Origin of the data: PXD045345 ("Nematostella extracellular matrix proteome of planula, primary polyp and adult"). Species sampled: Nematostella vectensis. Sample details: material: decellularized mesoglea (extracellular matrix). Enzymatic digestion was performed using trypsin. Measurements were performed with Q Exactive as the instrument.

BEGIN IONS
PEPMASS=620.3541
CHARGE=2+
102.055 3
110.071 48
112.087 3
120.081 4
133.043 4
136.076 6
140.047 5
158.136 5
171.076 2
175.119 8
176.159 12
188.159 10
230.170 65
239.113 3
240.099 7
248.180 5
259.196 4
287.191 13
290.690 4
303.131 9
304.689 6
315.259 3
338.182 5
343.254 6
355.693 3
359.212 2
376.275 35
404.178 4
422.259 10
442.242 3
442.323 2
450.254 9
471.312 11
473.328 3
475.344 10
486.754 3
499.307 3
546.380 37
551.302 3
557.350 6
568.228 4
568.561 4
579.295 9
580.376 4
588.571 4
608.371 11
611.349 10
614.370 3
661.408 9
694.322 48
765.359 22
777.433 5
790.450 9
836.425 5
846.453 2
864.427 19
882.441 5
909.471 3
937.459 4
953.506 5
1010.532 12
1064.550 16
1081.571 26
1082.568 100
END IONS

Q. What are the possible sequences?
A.
* (+229.16)-GYEDAVK(+229.16), 99%

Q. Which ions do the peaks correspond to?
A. 376.275 y1, 475.344 y2, 546.380 y3, 661.408 y4, 790.450 y5, 953.506 y6, 287.191 b1, 450.254 b2, 579.295 b3, 694.322 b4, 765.359 b5, 864.427 b6, 259.196 a1, 422.259 a2, 551.302 a3, 611.349 precursor-18^2+, 102.055 imm(E), 136.076 imm(Y), 230.170 intact tag

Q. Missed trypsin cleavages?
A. No missed cleavages.

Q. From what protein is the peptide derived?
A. Uncharacterized protein (NEMVEDRAFT_v1g204297, A7RZ44), residues 63 to 69.

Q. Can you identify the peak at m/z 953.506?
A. The ion at m/z 953.506 is y6, corresponding to the last 6 residues (YEDAVK), charge 1+.

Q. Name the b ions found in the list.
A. b1, b2, b3, b4, b5 and b6.